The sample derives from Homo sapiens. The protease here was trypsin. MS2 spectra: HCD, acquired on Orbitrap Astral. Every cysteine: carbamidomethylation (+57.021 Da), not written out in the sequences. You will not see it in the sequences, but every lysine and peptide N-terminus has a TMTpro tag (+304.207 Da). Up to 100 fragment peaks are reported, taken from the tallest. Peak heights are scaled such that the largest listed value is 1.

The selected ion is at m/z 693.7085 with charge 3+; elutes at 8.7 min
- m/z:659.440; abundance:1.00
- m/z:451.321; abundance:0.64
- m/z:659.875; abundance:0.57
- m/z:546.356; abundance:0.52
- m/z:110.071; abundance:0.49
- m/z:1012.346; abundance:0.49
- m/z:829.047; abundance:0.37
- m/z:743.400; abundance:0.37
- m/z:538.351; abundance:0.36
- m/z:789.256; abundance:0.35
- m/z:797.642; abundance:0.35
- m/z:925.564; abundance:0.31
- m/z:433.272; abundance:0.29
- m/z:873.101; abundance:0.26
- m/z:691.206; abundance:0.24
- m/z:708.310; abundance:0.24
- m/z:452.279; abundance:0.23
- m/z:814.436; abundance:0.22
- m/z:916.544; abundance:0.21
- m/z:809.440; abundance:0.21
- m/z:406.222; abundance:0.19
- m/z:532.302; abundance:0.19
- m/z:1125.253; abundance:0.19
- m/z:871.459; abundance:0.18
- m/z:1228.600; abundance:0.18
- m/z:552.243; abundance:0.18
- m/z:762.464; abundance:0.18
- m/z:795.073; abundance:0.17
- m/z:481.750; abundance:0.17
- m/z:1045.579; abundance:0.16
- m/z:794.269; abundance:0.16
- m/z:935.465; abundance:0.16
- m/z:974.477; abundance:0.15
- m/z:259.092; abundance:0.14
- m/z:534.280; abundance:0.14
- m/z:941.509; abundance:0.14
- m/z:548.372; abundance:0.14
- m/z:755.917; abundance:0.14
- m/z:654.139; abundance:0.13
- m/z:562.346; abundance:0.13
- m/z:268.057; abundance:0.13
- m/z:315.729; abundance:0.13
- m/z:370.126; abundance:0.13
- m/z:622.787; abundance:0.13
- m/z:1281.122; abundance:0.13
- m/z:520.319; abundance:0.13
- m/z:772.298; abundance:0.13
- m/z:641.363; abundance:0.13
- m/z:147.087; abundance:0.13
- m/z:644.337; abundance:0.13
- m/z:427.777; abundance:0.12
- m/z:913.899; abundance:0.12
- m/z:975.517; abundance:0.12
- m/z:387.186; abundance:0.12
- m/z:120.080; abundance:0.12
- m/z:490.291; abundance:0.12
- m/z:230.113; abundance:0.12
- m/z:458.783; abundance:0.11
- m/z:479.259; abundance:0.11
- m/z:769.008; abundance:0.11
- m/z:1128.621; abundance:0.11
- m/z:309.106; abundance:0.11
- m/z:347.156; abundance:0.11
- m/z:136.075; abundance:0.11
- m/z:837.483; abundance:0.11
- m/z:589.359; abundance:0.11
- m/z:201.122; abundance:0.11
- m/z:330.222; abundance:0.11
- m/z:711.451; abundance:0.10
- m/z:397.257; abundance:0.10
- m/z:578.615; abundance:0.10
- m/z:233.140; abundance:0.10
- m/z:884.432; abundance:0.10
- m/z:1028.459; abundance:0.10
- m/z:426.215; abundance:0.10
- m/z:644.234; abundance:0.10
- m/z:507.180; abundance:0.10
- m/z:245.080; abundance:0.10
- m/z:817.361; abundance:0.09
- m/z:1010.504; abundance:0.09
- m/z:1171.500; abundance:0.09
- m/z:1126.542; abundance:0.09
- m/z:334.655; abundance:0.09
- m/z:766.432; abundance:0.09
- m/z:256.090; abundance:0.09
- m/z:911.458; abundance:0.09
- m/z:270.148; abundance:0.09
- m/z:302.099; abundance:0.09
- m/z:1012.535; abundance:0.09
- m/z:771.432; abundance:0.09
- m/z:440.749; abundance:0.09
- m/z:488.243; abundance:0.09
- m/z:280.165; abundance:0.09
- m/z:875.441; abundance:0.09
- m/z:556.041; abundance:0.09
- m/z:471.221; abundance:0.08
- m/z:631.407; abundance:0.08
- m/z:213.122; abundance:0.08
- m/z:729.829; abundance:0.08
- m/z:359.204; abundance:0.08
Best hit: QLLQEEVGAVGVETM(ox)R
Assignment confidence: good
Mods: oxidation on M15; Elemental formula: C82[13C]7H152N22[15N]2O30S; Theoretical neutral mass: 2078.1002 Da; Error: +1.6 ppm; Matched intensity: 21%; Bonds covered: 7 of 15; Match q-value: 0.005; Organism: Homo sapiens
Identified fragments:
y3-64	359.20
b1	433.27
y4-64	488.24
b2	546.36
y4	552.24
y6-64	644.34
b3	659.44
y7-64	743.40
y8-64	814.44
y9-64	871.46
b5	916.54
y9	935.47
b6	1045.58